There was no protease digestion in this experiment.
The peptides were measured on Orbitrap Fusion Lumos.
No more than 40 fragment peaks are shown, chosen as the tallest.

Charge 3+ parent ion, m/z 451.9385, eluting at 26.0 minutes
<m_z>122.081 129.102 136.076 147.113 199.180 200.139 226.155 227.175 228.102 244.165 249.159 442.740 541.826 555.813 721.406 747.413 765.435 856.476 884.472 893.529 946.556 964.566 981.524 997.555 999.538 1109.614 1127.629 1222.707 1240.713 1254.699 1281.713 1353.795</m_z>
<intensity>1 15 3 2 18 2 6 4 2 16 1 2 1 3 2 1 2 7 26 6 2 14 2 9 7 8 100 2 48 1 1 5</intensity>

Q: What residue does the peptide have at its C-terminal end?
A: K, lysine.

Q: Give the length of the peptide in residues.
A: It contains 11 residues.

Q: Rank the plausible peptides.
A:
1. IIYAKERVHPK 0.99

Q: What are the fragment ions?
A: y1-H2O at 129.102; Imm-Y at 136.076; y1 at 147.113; a2 at 199.180; internal AK at 200.139; y2-H2O at 226.155; b2 at 227.175; y2 at 244.165; y6 at 765.435; y7 at 893.529; y8-H2O at 946.556; y8 at 964.566; y9-H2O at 1109.614; y9 at 1127.629; y10-H2O at 1222.707; y10 at 1240.713; precursor at 1353.795